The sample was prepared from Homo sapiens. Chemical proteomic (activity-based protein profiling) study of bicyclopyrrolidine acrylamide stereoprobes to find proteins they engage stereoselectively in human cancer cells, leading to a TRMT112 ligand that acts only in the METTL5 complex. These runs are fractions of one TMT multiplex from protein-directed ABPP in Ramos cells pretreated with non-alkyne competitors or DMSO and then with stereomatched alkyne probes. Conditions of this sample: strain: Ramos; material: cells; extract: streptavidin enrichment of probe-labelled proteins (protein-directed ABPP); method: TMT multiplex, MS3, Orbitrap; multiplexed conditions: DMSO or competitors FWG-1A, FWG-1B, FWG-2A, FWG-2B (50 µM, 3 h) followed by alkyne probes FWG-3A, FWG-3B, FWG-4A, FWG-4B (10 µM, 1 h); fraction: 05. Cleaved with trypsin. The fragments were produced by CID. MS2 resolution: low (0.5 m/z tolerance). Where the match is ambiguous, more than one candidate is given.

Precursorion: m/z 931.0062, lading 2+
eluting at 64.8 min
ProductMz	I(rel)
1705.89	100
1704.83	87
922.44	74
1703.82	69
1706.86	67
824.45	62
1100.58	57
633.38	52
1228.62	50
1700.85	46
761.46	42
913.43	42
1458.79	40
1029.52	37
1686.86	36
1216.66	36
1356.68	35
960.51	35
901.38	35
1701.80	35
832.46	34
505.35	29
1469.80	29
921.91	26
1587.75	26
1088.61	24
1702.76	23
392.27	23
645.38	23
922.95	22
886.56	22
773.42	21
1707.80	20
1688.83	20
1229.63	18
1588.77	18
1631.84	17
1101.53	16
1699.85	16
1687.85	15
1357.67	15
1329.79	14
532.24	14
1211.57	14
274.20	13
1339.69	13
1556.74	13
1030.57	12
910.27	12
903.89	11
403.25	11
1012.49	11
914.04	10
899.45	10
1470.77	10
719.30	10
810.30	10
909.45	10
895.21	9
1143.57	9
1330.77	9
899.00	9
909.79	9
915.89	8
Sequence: (tmtpro)-SLQQAQQQLEEVR
Estimated probability: 0.99
Competing matches: n/a
Modified residues: a TMTpro tag on the N-terminus
Elemental formula: C72[13C]7H134N22[15N]2O27
Precursor mass error: -2.5 ppm
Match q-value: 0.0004
Measured neutral mass: 1859.998 Da
Order not fixed by the main ion series: none
Explained peaks: y2+ 274.20; b1+ 392.27; y3+ 403.25; b2+ 505.35; y4+ 532.24; b3+ 633.38; y5+ 645.38; b4+ 761.46; y6+ 773.42; b5+ 832.46; y7+ 901.38; parent-H2O++ 922.44; b6+ 960.51; y8-NH3+ 1012.49; y8+ 1029.52; y8+ M+1 1030.57; b7+ 1088.61; y9+ 1100.58; y9+ M+1 1101.53; y10-NH3+ 1211.57; b8+ 1216.66; y10+ 1228.62; y10+ M+1 1229.63; b9+ 1329.79; b9+ M+1 1330.77; y11-NH3+ 1339.69; y11+ 1356.68; y11+ M+1 1357.67; b10+ 1458.79; y12+ 1469.80; y12+ M+1 1470.77; b11+ 1587.75; b11+ M+1 1588.77; b12+ 1686.86; b12+ M+1 1687.85